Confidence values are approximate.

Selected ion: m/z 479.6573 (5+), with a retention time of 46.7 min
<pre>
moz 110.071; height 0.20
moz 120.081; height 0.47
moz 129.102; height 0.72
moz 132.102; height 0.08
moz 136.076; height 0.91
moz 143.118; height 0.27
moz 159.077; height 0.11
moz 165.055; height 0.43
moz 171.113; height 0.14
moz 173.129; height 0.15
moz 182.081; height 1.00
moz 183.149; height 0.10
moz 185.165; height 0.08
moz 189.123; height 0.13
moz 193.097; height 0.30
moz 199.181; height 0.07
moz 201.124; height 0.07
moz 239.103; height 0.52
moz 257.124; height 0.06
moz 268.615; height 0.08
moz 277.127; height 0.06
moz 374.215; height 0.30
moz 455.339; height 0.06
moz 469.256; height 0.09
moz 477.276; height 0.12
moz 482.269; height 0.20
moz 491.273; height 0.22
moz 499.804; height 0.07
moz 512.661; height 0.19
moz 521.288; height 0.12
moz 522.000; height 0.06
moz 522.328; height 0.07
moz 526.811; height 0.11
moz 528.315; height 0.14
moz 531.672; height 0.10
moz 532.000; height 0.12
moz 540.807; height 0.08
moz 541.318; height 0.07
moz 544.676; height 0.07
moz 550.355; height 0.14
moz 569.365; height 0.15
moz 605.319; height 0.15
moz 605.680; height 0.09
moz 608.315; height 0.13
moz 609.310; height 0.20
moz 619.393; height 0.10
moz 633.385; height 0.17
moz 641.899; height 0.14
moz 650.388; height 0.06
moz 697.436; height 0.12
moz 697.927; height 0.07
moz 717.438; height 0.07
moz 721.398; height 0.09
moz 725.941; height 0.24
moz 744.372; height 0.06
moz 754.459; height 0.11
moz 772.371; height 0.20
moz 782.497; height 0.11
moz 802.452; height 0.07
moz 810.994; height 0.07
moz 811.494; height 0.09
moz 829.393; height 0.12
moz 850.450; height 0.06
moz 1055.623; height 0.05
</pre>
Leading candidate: ANHNGSPLSIKEAPKELSFGARA
P(correct): 90%
Modifications: none
Formula: C104H168N32O33
Calculated monoisotopic mass: 2393.2452 Da
Precursor error: +2.1 ppm
Share of listed intensity explained: 13%
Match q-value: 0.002
Measured neutral mass: 2393.250 Da
Assignments:
- 120.081: imm F
- 374.215: y4
- 110.071: imm H
- 608.315: y6
- 521.288: y5
- 721.398: y7
- 802.452: y15²⁺
- 850.450: y8

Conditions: The study covers Escherichia coli and Homo sapiens. Experimental condition: strain: A549; material: cells. The workflow contained no protease digestion step. The instrument was Orbitrap Exploris 480, and the fragmentation method was HCD.